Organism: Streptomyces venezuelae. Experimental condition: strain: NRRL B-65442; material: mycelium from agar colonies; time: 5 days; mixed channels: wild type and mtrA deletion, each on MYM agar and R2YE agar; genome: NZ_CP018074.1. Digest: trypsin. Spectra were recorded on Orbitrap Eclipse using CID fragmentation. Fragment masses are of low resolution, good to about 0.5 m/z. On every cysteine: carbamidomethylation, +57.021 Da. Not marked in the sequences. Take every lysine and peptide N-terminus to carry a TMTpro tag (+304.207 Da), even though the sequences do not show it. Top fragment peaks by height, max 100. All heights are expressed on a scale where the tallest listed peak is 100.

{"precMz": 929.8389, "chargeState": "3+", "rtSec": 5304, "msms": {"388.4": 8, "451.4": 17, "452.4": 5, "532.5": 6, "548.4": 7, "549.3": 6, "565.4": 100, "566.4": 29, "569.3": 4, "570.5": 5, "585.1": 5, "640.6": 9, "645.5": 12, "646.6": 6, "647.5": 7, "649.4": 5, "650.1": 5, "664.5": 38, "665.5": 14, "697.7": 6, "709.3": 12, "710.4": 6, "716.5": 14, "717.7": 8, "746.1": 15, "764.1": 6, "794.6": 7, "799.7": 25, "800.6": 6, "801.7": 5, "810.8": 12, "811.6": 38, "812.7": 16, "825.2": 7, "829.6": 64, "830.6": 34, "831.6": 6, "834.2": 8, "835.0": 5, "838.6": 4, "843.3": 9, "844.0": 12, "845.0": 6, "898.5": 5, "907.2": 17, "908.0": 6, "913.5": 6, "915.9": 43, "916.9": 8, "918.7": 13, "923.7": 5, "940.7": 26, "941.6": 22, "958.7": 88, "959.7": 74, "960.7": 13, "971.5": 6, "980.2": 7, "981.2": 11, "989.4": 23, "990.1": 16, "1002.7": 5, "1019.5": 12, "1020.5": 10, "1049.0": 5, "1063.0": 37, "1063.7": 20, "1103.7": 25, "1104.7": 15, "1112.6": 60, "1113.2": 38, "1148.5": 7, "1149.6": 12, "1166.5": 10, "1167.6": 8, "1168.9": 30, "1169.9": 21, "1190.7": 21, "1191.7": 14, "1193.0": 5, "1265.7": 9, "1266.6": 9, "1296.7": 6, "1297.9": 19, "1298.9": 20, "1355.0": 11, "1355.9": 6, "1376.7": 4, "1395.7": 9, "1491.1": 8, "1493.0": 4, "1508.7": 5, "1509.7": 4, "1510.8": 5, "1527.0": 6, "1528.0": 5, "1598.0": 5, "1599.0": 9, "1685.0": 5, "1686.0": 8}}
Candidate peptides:
1. VQIAIEPIEGGDASYEFVNK (99%)
Mods: only the fixed ones
Elemental formula: C114[13C]14H201N25[15N]4O39
Error: -1.4 ppm
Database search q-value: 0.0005
Protein match: Elongation factor G (fusA, A0A5P2AW13)
Location: 523-542
Measured neutral mass: 2786.495 Da
Peak labels: 451.4 y1+ | 452.4 y1+ M+1 | 532.5 b2+ | 548.4 y2-NH3+ | 565.4 y2+ | 566.4 y2+ M+1 | 645.5 b3+ | 646.6 b3+ M+1 | 647.5 y3-NH3+ | 664.5 y3+ | 665.5 y3+ M+1 | 716.5 b4+ | 746.1 y11++ | 764.1 b12++ | 794.6 y4-NH3+ | 799.7 b13++ | 810.8 y12++ | 811.6 y4+ | 829.6 b5+ | 830.6 b5+ M+1 | 834.2 b14-H2O++ | 843.3 b14++ | 915.9 y14++ | 940.7 y5+ | 958.7 b6+ | 989.4 b16++ | 1063.0 b17++ | 1103.7 y6+ | 1104.7 y6+ M+1 | 1112.6 b18++ | 1168.9 b8+ | 1169.9 b8+ M+1 | 1190.7 y7+ | 1191.7 y7+ M+1 | 1297.9 b9+ | 1355.0 b10+ | 1355.9 b10+ M+1 | 1376.7 y9+ | 1527.0 b12+ | 1528.0 b12+ M+1 | 1598.0 b13+ | 1685.0 b14+